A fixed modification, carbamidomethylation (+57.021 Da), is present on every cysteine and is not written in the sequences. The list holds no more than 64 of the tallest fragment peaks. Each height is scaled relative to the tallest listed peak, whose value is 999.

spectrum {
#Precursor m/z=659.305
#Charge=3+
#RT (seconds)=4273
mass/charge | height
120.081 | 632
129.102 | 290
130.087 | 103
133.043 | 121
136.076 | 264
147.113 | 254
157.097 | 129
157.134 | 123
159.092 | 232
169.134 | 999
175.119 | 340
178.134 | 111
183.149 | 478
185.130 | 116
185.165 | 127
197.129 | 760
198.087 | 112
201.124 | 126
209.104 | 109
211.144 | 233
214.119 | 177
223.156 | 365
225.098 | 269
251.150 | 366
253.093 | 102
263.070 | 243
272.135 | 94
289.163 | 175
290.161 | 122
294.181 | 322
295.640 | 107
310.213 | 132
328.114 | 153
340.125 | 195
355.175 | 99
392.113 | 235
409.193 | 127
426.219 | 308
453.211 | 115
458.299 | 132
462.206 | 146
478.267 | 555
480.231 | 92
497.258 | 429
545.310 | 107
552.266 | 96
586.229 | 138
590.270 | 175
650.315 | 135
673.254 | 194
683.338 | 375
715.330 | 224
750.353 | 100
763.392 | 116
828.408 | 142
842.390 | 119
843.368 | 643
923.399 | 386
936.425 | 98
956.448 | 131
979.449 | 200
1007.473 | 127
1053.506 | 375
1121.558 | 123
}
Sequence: HLSHDFADPLCWAHNR (near certain, 99%)
Molecular formula: C87H122N28O24S | Calculated monoisotopic mass: 1974.8907 Da | Backbone bonds with an ion: 10 of 15 | Residues whose order the peaks leave open: H1-L2, S3-D5, F6-D8
Assignments:
843.368 → y6
120.081 → imm(F)
497.258 → y4
923.399 → b8
1053.506 → y8
683.338 → y5
251.150 → b2
223.156 → a2
175.119 → y1
426.219 → y3
159.092 → imm(W)
340.125 → internal SHD
590.270 → b5
289.163 → y2
462.206 → b8^2
956.448 → y7
409.193 → y3-NH3
133.043 → imm(C(cam))
453.211 → internal LSHD
295.640 → b5^2
272.135 → y2-NH3
480.231 → y4-NH3

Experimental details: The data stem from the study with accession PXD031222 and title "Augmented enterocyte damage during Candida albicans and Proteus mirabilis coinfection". Species in the dataset: Candida albicans and Proteus mirabilis HI4320. The sample: strain: HI4320; medium: KBM cell culture medium; treatment: none (unconditioned medium); time: 5 h. The digesting enzyme was trypsin. Instrument of acquisition: Q Exactive HF.